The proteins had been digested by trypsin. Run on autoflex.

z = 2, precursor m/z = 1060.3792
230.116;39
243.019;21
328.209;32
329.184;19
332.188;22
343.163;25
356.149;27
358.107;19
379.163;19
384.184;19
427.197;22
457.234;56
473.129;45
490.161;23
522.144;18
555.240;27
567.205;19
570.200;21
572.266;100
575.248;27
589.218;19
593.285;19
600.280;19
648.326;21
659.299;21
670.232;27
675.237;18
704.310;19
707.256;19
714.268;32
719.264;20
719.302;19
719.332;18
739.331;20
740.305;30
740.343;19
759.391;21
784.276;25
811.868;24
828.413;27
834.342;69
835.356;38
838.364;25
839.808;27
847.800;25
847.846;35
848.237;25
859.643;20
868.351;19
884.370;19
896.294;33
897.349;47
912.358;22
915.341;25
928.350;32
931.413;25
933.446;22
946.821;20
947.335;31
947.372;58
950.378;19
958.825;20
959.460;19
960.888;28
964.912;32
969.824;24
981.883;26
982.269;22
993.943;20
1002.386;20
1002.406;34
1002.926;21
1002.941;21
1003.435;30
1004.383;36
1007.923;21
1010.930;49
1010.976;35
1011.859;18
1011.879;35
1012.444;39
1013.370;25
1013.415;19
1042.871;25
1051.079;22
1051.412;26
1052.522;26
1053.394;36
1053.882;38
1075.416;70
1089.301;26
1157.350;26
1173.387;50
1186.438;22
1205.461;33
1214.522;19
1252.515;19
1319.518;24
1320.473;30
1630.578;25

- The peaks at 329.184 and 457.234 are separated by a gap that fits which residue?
  Observed 128.050, residue mass 128.059, matched to glutamine (Q).

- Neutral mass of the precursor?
  It is 2118.744 Da, since (m/z − 1.00728) × 2 gives that value.

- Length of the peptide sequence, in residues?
  The peptide is 18 residues long.

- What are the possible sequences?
  TQVQDMDEGS[Phospho]DDEEEGQK
Confidence: very high
Alternatives: n/a

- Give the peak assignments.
  332.188 -> y3; 719.332 -> y6; 834.342 -> y7; 1173.387 -> y10; 896.294 -> y15²⁺; 230.116 -> b2; 329.184 -> b3; 457.234 -> b4; 572.266 -> b5; 947.372 -> b8; 1004.383 -> b9; 1075.416 -> y10-H3PO4; 960.888 -> y17-H3PO4²⁺; 555.240 -> b5-NH3; 490.161 -> int. QDMD